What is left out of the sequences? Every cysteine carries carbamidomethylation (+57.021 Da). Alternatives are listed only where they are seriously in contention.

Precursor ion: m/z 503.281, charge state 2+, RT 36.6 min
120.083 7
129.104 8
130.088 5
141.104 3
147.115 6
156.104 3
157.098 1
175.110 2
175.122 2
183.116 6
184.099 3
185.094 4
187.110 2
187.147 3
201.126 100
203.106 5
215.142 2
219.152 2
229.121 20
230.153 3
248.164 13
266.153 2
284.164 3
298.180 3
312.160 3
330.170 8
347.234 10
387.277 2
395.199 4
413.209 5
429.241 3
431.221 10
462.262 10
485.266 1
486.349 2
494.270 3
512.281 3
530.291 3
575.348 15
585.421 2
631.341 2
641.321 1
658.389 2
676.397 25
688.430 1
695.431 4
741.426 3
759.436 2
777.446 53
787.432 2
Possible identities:
1. DLTTLDVTK, probability 99%
PTMs: none; Elemental formula: C43H76N10O17; Calculated monoisotopic mass: 1004.5390 Da; Intensity explained: 82%; Backbone bonds with an ion: 7 of 8
Fragment annotation:
y(1)-18	129.104
y(1)-17	130.088
y(1)	147.115
TT-28 internal	175.110
TT-18 internal	185.094
LT-28 internal	187.147
a(2)	201.126
TT internal	203.106
LT internal	215.142
b(2)	229.121
y(2)-18	230.153
y(2)	248.164
b(3)-18	312.160
b(3)	330.170
y(3)	347.234
b(4)-18	413.209
TLDV internal	429.241
b(4)	431.221
y(4)	462.262
y(5)	575.348
b(6)-18	641.321
y(6)-18	658.389
y(6)	676.397
y(7)-18	759.436
y(7)	777.446

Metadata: The sample was sourced from Homo sapiens. Peptide fragmentation: HCD.